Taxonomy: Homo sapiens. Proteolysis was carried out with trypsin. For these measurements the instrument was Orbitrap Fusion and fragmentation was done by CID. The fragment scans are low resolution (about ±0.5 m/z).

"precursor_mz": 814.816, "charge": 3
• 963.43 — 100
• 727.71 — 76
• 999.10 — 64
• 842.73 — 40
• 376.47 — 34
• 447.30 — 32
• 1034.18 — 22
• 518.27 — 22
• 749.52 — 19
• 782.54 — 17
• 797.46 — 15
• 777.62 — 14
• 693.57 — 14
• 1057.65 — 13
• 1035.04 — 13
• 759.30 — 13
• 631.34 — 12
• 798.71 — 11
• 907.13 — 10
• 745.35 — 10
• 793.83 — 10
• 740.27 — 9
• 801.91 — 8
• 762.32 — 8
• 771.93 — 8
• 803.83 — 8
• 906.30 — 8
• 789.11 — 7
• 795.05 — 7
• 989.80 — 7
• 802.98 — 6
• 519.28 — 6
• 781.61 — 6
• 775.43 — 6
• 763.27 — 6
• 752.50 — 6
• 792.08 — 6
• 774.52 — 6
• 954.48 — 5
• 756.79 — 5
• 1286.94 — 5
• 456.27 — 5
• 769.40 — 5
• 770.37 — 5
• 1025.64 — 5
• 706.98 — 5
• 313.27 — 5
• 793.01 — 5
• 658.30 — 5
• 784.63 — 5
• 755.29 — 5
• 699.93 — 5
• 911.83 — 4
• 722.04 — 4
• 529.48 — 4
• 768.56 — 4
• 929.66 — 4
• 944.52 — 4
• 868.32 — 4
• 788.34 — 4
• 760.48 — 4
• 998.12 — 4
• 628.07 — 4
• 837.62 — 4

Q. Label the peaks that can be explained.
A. 376.47 = y1, 447.30 = y2, 518.27 = y3, 631.34 = y4, 929.66 = y6, 1057.65 = y7, 658.30 = b4, 745.35 = b5, 944.52 = b7, 842.73 = b13^2, 963.43 = b15^2, 1034.18 = b17^2, 693.57 = y10^2 or b11^2, 519.28 = y3 iso1

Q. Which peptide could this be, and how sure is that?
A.
  [+229.1629]-IDSLSAQLSQLQK[+42.0106]QLAAK[+229.1629] | 0.99

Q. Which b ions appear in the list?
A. b4, b5, b7, b13, b15 and b17.

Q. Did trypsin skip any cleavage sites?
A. Zero.

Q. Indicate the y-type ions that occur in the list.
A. y1, y2, y3, y4, y6 and y7.